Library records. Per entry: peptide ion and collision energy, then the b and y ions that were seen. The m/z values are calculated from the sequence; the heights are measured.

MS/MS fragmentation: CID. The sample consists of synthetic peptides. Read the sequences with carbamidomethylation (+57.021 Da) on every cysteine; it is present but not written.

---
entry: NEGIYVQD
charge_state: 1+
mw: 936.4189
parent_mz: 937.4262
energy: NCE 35
mzs: [301.114, 361.172, 414.198, 524.235, 577.262, 637.319, 676.330, 694.341, 804.389, 823.383]
intensities: [5, 2, 12, 35, 34, 3, 100, 16, 58, 7]
label: ["b3", "y3", "b4", "y4", "b5", "y5", "b6", "y6", "b7", "y7"]

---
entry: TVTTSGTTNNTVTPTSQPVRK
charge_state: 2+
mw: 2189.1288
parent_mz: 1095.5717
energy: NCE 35
mzs: [490.251, 499.335, 556.825, 627.394, 664.370, 714.426, 721.392, 771.915, 815.473, 822.439, 850.950, 863.411, 912.526, 944.990, 977.453, 995.514, 1013.574, 1022.519, 1045.048, 1078.501, 1112.642, 1177.570, 1213.690, 1278.617, 1327.733, 1375.670, 1441.776, 1542.823, 1643.871, 1691.808, 1700.893, 1787.925, 1788.861, 1887.929, 1888.972]
intensities: [3, 10, 2, 7, 3, 6, 2, 4, 9, 2, 9, 5, 100, 13, 11, 39, 72, 6, 13, 58, 22, 7, 18, 2, 17, 6, 18, 14, 8, 5, 8, 5, 1, 4, 3]
label: ["b5", "y4", "y10^2+", "y5", "y12^2+", "y6", "y13^2+", "y14^2+", "y7", "y15^2+", "y16^2+", "b9", "y8", "y18^2+", "b10", "y19^2+", "y9", "b20^2+", "y20^2+", "b11", "y10", "b12", "y11", "b13", "y12", "b14", "y13", "y14", "y15", "b17", "y16", "y17", "b18", "b19", "y18"]

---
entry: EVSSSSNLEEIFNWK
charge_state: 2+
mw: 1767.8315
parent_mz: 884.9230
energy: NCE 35
mzs: [316.150, 333.192, 403.182, 447.235, 490.214, 577.246, 594.303, 596.803, 683.836, 691.289, 707.388, 727.352, 770.868, 804.373, 820.402, 836.430, 933.416, 965.473, 1062.459, 1078.557, 1175.543, 1192.600, 1279.632, 1322.611, 1366.664, 1436.654, 1453.696, 1540.728, 1622.733]
intensities: [2, 15, 1, 41, 2, 6, 100, 2, 3, 4, 36, 4, 49, 14, 2, 50, 12, 69, 13, 24, 34, 24, 32, 21, 17, 11, 10, 14, 9]
label: ["b3", "y2", "b4", "y3", "b5", "b6", "y4", "y9^2+", "y11^2+", "b7", "y5", "y12^2+", "y13^2+", "b8", "y14^2+", "y6", "b9", "y7", "b10", "y8", "b11", "y9", "y10", "b12", "y11", "b13", "y12", "y13", "b14"]